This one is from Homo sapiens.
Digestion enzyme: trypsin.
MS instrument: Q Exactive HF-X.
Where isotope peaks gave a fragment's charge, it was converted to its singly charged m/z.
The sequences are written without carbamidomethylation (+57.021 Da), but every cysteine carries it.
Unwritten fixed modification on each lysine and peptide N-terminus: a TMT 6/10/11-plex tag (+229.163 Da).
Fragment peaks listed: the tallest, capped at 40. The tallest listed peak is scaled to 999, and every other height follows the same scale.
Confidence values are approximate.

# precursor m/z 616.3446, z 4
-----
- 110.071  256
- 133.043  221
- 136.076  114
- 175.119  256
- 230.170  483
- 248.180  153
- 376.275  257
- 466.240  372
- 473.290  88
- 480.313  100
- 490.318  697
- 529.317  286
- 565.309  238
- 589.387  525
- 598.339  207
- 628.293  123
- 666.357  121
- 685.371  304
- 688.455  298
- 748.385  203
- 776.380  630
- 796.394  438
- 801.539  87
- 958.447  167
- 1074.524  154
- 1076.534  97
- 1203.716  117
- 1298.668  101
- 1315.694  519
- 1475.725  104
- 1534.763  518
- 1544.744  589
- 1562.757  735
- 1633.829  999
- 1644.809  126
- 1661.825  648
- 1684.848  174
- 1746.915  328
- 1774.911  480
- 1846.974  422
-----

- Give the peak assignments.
  * 376.275 = y1+ +K
* 490.318 = y2+ +N
* 589.387 = y3+ +V
* 688.455 = y4+ +V
* 801.539 = y5+ +I
* 1315.694 = b9+
* 1475.725 = b10+ +C
* 1562.757 = b11+ +S
* 1661.825 = b12+ +V
* 1774.911 = b13+ +I
* 473.290 = y2-NH3+
* 1298.668 = b9-NH3+
* 1544.744 = b11-H2O+
* 1644.809 = b12-NH3+
* 1534.763 = a11+
* 1633.829 = a12+
* 1746.915 = a13+
* 133.043 = imm C(cam)
* 230.170 = tag ion

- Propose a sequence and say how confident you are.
  RFDAERPVDCSVIVVNK, high, 99%

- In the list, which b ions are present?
  b9, b10, b11, b12 and b13.